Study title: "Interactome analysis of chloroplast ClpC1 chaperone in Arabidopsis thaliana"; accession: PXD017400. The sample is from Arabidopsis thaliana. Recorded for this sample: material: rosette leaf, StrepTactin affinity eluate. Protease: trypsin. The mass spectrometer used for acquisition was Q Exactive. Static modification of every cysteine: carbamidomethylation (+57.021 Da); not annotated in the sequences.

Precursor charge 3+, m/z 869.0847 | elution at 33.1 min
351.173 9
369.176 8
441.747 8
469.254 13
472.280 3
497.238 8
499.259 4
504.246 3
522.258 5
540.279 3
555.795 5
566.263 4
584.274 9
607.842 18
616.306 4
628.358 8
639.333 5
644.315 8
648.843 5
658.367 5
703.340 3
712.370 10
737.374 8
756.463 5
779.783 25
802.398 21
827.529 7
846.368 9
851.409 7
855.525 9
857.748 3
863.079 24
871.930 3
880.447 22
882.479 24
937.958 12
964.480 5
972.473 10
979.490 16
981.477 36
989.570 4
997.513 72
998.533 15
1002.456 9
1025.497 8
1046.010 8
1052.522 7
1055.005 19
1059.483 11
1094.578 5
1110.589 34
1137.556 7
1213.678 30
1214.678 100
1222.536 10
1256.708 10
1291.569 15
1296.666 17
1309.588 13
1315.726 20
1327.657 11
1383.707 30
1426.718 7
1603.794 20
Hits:
- (pyro)-QKEQFSDGVGYSWIDGLKDHANK (prob. 0.99)
Mods: cyclisation to pyroglutamate on the N-terminus; Elemental formula: C116H169N31O38; Precursor error: +3.0 ppm; Explained intensity: 60%; Backbone bonds with an ion: 15 of 22; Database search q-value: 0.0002; Measured neutral mass: 2604.232 Da; Residues whose order the peaks leave open: Q1-E3, G8-V9, G16-L17, H20-K23
Annotated peaks: b3-H2O (351.173) | b3 (369.176) | y8^2 (441.747) | y4 (469.254) | b4 (497.238) | y9^2 (499.259) | y10^2 (555.795) | y5-H2O (566.263) | y5 (584.274) | b5 (644.315) | y11^2 (648.843) | y6 (712.370) | y14^2 (802.398) | b7 (846.368) | prec-H2O^3 (863.079) | y16-NH3^2 (871.930) | y16^2 (880.447) | y8 (882.479) | y17^2 (937.958) | y18-H2O^2 (972.473) | y9-H2O (979.490) | y18^2 (981.477) | y9 (997.513) | b9 (1002.456) | y19-H2O^2 (1046.010) | y19^2 (1055.005) | b10 (1059.483) | y10 (1110.589) | b11 (1222.536) | b12-H2O (1291.569) | y11 (1296.666) | b12 (1309.588) | y12 (1383.707) | y14 (1603.794)